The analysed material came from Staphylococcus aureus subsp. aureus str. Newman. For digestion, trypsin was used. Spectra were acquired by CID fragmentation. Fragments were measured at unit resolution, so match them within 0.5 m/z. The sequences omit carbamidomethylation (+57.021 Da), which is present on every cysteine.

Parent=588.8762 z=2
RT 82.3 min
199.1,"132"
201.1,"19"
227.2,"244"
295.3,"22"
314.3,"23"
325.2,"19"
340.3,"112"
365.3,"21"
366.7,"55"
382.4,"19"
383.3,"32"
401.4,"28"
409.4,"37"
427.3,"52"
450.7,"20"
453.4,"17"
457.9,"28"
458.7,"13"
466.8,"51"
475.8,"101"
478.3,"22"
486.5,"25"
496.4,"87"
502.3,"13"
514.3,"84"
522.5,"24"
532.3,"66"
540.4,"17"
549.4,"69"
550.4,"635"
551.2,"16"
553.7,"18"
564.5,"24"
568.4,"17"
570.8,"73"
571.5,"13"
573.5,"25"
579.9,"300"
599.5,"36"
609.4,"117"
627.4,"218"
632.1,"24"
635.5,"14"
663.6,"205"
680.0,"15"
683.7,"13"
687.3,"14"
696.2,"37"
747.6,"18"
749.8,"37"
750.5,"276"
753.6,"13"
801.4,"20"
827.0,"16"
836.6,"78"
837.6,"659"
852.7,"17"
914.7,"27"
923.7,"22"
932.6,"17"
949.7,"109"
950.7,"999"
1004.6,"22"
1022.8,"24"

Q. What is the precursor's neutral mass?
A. First m/z − 1.00728, then × 2: 1175.738 Da.

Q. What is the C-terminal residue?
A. K, that is, lysine.

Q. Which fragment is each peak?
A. [(453.4, "y5"), (550.4, "y6 +P"), (663.6, "y7 +L"), (750.5, "y8 +S"), (837.6, "y9 +S"), (950.7, "y10 +L"), (475.8, "y10^2"), (227.2, "b2 +IL"), (340.3, "b3 +L"), (427.3, "b4 +S"), (514.3, "b5 +S"), (627.4, "b6 +L"), (923.7, "b10"), (1022.8, "b11 +V"), (409.4, "b4-H2O"), (496.4, "b5-H2O"), (609.4, "b6-H2O"), (1004.6, "b11-H2O"), (199.1, "a2"), (486.5, "a5"), (599.5, "a6"), (579.9, "p-H2O^2"), (551.2, "y6 M+1")]

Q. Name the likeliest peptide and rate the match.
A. ILLSSLPGAAVK(+8) (firm)

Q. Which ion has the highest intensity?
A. At m/z 950.7: y10, corresponding to the last 10 residues (LSSLPGAAVK), charge 1+.